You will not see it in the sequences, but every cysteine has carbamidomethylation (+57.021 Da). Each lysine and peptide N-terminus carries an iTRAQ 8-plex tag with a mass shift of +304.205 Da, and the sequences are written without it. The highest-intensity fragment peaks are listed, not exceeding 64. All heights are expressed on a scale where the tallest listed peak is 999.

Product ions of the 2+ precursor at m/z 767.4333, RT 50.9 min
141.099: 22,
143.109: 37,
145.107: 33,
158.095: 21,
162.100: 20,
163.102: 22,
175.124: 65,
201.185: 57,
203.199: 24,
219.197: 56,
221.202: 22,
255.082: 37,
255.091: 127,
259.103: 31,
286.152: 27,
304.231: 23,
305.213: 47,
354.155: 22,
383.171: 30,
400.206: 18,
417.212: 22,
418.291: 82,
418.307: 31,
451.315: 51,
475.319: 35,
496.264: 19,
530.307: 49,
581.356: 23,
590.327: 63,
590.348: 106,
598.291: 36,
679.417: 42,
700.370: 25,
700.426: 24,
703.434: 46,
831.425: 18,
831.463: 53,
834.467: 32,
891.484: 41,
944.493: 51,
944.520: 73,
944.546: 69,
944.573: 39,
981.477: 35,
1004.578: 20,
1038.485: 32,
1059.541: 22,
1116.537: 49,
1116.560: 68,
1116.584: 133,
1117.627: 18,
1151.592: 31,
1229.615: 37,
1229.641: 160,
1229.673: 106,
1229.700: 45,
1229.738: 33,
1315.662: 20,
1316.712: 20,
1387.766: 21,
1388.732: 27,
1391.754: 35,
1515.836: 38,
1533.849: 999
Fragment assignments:
- y10, 1116.584
- b3, 590.348
- b1, 418.291
- y8, 944.546
- y7, 831.463
- y4, 530.307
- intact tag, 305.213
- b4, 703.434
- b6, 891.484
- b2, 475.319
- b5, 834.467
- y2-NH3, 286.152
- y3, 417.212
- y9, 1059.541
- y1-NH3, 158.095
- b7, 1004.578
Top candidate: LGDIMGILNQR
Posterior probability: 99%
Formula: C59[13C]7H116N19[15N]O19S; Theoretical neutral mass: 1532.8652 Da; Error: -8.5 ppm; Explained intensity: 22%; Residues the ladder does not order: N9-R11

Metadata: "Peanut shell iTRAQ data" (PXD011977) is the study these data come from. This one is from Arachis hypogaea. Conditions of this sample: run type: fraction series; material: shell; extract: high-pH reversed-phase peptide fraction; itraq channels: mixed treatment conditions. The sample was digested using trypsin. Tandem mass spectra were obtained on TripleTOF 5600.